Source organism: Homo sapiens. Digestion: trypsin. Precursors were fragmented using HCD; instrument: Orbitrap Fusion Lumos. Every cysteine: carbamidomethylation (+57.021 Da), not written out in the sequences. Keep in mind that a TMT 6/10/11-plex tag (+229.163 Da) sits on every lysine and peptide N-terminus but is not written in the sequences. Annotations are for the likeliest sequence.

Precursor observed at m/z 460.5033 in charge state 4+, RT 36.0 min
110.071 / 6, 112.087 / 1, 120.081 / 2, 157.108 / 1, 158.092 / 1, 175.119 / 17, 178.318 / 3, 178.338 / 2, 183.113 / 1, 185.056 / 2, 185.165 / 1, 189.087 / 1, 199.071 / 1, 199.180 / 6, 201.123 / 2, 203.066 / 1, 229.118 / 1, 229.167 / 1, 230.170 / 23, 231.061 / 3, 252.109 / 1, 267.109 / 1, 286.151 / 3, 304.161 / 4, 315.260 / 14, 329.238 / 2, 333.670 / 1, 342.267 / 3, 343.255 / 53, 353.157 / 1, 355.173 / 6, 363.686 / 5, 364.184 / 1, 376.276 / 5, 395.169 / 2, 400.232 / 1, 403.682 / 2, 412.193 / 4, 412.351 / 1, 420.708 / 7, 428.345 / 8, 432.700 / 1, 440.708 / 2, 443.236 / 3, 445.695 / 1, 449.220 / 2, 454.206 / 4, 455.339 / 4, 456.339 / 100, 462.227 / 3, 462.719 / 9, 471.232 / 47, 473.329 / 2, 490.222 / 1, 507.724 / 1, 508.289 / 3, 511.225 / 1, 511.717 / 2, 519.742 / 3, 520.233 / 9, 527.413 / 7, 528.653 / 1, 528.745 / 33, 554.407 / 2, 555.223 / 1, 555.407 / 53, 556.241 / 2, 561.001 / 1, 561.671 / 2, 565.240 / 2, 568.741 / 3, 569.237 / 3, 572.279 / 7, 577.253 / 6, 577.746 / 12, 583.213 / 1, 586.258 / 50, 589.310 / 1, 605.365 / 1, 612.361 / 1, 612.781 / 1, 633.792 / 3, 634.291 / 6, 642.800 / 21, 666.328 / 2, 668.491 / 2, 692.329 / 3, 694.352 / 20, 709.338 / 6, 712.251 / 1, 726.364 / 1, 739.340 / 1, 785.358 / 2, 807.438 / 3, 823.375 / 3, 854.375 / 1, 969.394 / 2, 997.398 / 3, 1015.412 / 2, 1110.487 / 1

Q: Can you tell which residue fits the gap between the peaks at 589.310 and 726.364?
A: It works out to 137.054, which fits histidine (H) (residue mass 137.059).

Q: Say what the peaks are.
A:
ion	m/z
Imm-H	110.071
Imm-R-NH3	112.087
y1-H2O	157.108
y1-NH3	158.092
y1	175.119
internal LD-CO	201.123
internal DD-CO	203.066
internal LD	229.118
cleaved tag	230.170
internal DD	231.061
internal NH	252.109
internal HE	267.109
y2-H2O	286.151
y2	304.161
a1	315.260
b1	343.255
internal TNH	353.157
y5-NH3^2+	355.173
y5^2+	363.686
y6-NH3^2+	412.193
y6^2+	420.708
a2	428.345
y3-NH3	443.236
b2	456.339
y7-H2O^2+	462.227
y7-NH3^2+	462.719
y7^2+	471.232
y8-H2O^2+	519.742
y8-NH3^2+	520.233
a3	527.413
y8^2+	528.745
b3	555.407
y4-NH3	572.279
y9-H2O^2+	577.253
y9-NH3^2+	577.746
y9^2+	586.258
y4	589.310
y10-H2O^2+	633.792
y10-NH3^2+	634.291
y10^2+	642.800
b4	668.491
y11^2+	692.329
y5-NH3	709.338
y5	726.364
y6-NH3	823.375

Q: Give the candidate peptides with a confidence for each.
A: ILVLDDTNHERER
ID confidence: almost certain, 99%

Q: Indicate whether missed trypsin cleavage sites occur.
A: Yes, 1; the enzyme did not cut after R11.

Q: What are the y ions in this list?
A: y1, y2, y4, y5, y6, y7, y8, y9, y10 and y11.